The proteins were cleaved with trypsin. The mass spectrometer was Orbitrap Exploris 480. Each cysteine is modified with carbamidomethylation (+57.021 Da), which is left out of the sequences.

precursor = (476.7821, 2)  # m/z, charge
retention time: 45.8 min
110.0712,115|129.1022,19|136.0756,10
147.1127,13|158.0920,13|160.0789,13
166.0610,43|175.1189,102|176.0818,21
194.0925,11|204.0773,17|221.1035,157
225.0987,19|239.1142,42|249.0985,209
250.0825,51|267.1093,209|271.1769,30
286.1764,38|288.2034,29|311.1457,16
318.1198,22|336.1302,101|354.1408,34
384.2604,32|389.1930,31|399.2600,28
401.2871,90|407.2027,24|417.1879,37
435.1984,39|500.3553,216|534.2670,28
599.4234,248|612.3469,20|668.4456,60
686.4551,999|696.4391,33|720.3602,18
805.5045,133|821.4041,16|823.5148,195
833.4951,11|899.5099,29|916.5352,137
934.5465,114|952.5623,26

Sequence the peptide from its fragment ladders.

The precursor ion (m/z 476.7821, charge 2+) has a neutral mass of 951.550 Da.

y series, C-terminal end first, starting from the mass of water plus a proton (19.018):
y1 175.1189: +156.1011 = R
y2 288.2034: +113.0845 = L/I
y3 401.2871: +113.0837 = L/I
y4 500.3553: +99.0682 = V
y5 599.4234: +99.0681 = V
y6 686.4551: +87.0317 = S
y7 823.5148: +137.0597 = H
How far from the last y ion to MH+? 129.04 = E

Start at 1.007 (a proton) and follow the b series from the N-terminus:
b2 267.1093: +266.1020 = a gap that could be E + H
b3 354.1408: +87.0315 = S

The matching peptide is EHSVVLIR; 951.550 Da is its calculated mass. Telling L from I takes more than these masses.

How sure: confident
Assignments:
110.0712	Imm-H
158.0920	y1-17
175.1189	y1
225.0987	internal HS
239.1142	a2
249.0985	b2-18
267.1093	b2
271.1769	y2-17
286.1764	internal SVV
288.2034	y2
336.1302	b3-18
354.1408	b3
384.2604	y3-17
399.2600	internal SVVL
401.2871	y3
435.1984	b4-18
500.3553	y4
534.2670	b5-18
599.4234	y5
668.4456	y6-18
686.4551	y6
805.5045	y7-18
823.5148	y7
952.5623	p